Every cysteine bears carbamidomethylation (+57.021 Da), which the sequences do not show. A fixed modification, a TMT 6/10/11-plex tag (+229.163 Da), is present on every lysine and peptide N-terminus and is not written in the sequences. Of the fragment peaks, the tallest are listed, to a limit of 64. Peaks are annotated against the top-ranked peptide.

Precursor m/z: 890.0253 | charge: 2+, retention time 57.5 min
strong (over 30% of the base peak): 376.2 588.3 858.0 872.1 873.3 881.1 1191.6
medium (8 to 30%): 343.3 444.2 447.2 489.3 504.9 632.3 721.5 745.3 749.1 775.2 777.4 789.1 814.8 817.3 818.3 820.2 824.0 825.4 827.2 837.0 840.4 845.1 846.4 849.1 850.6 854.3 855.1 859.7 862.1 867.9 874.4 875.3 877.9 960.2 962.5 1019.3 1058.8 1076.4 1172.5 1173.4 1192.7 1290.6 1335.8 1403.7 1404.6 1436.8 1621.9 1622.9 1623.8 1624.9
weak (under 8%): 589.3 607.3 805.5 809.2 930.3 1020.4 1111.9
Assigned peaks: y1 at 376.2, y2 at 489.3, y3 at 588.3, y5 at 817.3, y6 at 930.3, y7 at 1058.8, y8 at 1172.5, y9 at 1335.8, y10 at 1436.8, b1 at 343.3, b2 at 444.2, b3 at 607.3, b4 at 721.5, b6 at 962.5, b7 at 1076.4, b8 at 1191.6, b9 at 1290.6, b10 at 1403.7, parent-18^2 at 881.1, y5 M+1 at 818.3, b8 M+1 at 1192.7, b10 M+1 at 1404.6
Candidates: {"LTYNQINDVIK": 0.99}
Modified residues: only the fixed ones
Calculated mass: 1778.0344 Da
Mass error: +0.9 ppm
Matched intensity: 42%
Protein's organism: Homo sapiens

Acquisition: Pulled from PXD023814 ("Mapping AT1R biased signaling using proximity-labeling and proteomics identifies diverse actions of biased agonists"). The sample material stems from Homo sapiens. The sample: material: cells (streptavidin-enriched proximity-labeled proteins); genotype: doxycycline-inducible AT1R-APEX overexpression; extract: biotin-streptavidin enrichment; method: TMT multiplexed labeling, Orbitrap. Protease used: trypsin. Fragmentation method: CID. Fragment masses are of low resolution, good to about 0.5 m/z.